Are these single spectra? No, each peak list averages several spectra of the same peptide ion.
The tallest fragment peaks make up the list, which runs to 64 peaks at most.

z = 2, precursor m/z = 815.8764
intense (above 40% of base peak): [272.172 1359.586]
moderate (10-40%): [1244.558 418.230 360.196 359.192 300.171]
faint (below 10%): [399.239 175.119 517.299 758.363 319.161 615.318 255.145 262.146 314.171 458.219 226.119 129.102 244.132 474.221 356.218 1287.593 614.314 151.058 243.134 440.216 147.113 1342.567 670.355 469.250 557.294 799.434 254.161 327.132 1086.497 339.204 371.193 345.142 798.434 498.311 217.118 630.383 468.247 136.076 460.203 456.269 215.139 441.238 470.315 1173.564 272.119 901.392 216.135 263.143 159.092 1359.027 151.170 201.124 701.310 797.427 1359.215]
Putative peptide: DWRNEAELTEDPR [high]
Modified residues: none
Molecular formula: C68H103N21O26
Calculated mass: 1629.7383 Da
Order taken from the database: W2-R3, N4-E5, A6-E7, L8-E10
Ion assignments:
159.092,imm(W)
175.119,y1
215.139,internal LT
243.134,internal EL
254.161,y2-18
255.145,y2-17
272.172,y2
314.171,internal AEL
440.216,b3-18
458.219,b3
701.310,b5
758.363,y12(2+)
901.392,b7
1173.564,y10
1244.558,b10
1342.567,b11-17
1359.586,b11

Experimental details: The sample originates from Escherichia coli. Peptides were fragmented with HCD.